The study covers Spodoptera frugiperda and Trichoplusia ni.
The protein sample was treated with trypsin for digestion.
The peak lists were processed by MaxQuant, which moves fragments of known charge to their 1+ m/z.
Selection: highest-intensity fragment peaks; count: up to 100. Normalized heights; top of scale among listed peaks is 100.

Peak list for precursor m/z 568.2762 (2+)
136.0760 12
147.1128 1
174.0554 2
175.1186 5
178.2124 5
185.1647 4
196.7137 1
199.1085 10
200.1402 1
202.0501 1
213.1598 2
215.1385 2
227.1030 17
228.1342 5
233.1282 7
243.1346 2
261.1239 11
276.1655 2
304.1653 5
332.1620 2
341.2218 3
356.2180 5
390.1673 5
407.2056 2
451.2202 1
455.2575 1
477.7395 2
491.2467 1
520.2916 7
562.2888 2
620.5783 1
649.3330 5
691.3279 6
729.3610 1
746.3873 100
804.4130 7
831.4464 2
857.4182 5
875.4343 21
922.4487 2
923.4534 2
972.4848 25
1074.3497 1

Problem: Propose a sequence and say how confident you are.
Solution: YPEPELMTR
P(correct): 99%
Lower-ranked matches: none found

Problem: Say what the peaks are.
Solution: 175.12 (y1) | 276.17 (y2) | 407.21 (y3) | 520.29 (y4) | 649.33 (y5) | 746.39 (y6) | 875.43 (y7) | 972.48 (y8) | 261.12 (b2) | 390.17 (b3) | 729.36 (y6-NH3) | 857.42 (y7-H2O) | 477.74 (y8-H2O²⁺) | 233.13 (a2) | 199.11 (internal PE-CO) | 215.14 (internal EL-CO) | 227.10 (internal PE) | 243.13 (internal EL) | 136.08 (imm(Y))